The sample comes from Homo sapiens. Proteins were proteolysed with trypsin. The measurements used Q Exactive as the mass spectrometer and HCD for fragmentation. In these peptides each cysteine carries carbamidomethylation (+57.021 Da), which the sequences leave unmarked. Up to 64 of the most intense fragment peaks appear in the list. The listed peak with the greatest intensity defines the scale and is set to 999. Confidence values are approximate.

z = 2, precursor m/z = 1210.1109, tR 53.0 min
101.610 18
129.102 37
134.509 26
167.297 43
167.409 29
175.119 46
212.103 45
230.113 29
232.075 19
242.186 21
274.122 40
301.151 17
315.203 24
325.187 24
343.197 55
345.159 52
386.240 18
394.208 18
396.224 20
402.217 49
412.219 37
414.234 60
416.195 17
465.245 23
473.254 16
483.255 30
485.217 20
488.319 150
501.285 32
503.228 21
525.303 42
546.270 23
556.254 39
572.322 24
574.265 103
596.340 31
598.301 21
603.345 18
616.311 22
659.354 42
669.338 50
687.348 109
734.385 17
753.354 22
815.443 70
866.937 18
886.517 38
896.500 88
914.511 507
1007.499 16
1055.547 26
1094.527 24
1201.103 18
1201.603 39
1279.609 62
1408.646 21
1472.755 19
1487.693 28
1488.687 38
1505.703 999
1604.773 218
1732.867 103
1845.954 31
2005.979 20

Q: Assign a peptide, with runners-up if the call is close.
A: {"ASALACLKVPEANSSWMDTVIR": "99%"}

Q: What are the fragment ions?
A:
175.119: y1
488.319: y4
603.345: y5
734.385: y6
1007.499: y8
1094.527: y9
1279.609: y11
1408.646: y12
1505.703: y13
753.354: y13^2
1604.773: y14
1732.867: y15
866.937: y15^2
1845.954: y16
2005.979: y17
230.113: b3
343.197: b4
414.234: b5
574.265: b6
687.348: b7
815.443: b8
914.511: b9
1487.693: y13-H2O
1488.687: y13-NH3
212.103: b3-H2O
325.187: b4-H2O
396.224: b5-H2O
556.254: b6-H2O
669.338: b7-H2O
896.500: b9-H2O
315.203: a4
386.240: a5
546.270: a6
659.354: a7
886.517: a9
1201.103: parent-H2O^2
1201.603: parent-NH3^2
232.075: int(AC)
242.186: int(LK)
274.122: int(CL)
345.159: int(LAC)
402.217: int(CLK)
416.195: int(ALAC)
473.254: int(ACLK)
501.285: int(CLKV)

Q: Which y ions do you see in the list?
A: y1, y4, y5, y6, y8, y9, y11, y12, y13, y14, y15, y16 and y17.

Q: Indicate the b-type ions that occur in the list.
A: b3, b4, b5, b6, b7, b8 and b9.